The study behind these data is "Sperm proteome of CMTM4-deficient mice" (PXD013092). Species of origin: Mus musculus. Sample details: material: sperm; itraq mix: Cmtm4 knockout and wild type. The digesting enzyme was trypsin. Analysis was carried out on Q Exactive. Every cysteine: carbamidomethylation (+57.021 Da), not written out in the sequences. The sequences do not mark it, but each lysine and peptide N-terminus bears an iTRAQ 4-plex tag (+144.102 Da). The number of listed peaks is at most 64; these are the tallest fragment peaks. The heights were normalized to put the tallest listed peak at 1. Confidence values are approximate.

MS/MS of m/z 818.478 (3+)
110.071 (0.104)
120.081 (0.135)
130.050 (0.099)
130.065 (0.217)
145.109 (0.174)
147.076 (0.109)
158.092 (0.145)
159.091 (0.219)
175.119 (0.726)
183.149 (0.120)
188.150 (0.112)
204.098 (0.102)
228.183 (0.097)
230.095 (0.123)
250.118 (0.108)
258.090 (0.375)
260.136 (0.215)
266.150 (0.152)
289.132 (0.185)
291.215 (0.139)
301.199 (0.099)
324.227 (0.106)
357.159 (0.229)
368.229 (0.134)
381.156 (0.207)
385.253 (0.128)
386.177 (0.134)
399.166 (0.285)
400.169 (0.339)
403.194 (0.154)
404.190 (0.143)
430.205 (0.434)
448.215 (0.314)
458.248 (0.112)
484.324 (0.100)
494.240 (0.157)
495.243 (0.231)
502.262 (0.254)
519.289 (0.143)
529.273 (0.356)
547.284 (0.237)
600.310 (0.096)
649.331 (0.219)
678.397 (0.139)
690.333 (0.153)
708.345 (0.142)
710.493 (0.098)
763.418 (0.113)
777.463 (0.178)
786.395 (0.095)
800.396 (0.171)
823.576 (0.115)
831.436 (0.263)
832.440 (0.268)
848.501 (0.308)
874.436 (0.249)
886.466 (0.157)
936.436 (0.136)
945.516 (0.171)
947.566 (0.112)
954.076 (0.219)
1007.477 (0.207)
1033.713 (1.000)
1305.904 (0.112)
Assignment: DTSVPCSAWKPLLLIVPLR (99%)
Modified residues: only the fixed ones; Monoisotopic mass: 2452.4120 Da; Matched intensity: 43%; Neutral mass: 2452.412 Da; Order taken from the database: T2-S3, P5-W9, P11-L12, P17-L18
Peaks accounted for:
1033.71	y9
175.12	y1
430.21	b3-H2O
529.27	b4-H2O
448.22	b3
874.44	int(PCSAWK)
547.28	b4
357.16	int(VPC)
159.09	imm(W)
954.08	y15(2+)
260.14	b1
145.11	intact tag
158.09	y1-NH3
519.29	a4
368.23	y3-NH3
385.25	y3
823.58	y7
1305.90	y10
324.23	int(PLL)
484.32	y4
710.49	y6